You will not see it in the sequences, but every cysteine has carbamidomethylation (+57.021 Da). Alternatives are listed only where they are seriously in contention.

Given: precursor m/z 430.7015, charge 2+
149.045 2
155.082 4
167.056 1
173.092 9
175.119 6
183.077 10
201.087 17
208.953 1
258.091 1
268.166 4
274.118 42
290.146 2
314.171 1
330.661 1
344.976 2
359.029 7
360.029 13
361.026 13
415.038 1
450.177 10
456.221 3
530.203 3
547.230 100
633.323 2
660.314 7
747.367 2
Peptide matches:
#1 EAIPCDR (confidence 99%)
Modifications: only the fixed ones | Formula: C34H57N11O13S | Calculated mass: 859.3858 Da | Mass error: +3.1 ppm | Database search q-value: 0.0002 | Protein: 3-dehydroquinate synthase (aroB, Q3ZZN1) | Position in protein: 31-37 | Organism: Dehalococcoides mccartyi | Neutral mass: 859.388 Da | Order not shown by the fragments: E1-A2
Labelled peaks: y1 (175.119); y2 (290.146); y3 (450.177); y4 (547.230); y4^2 (274.118); y5 (660.314); y5^2 (330.661); b2 (201.087); b3 (314.171); y4-NH3 (530.203); b2-H2O (183.077); a2 (173.092); PC internal (258.091)

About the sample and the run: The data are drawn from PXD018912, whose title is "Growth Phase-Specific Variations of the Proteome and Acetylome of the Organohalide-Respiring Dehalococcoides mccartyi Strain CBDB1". Organism(s): Dehalococcoides mccartyi CBDB1. Conditions of this sample: strain: CBDB1; material: cells; medium: carbonate-buffered synthetic medium with acetate, hydrogen and 1,2,3-trichlorobenzene. For digestion, trypsin was used.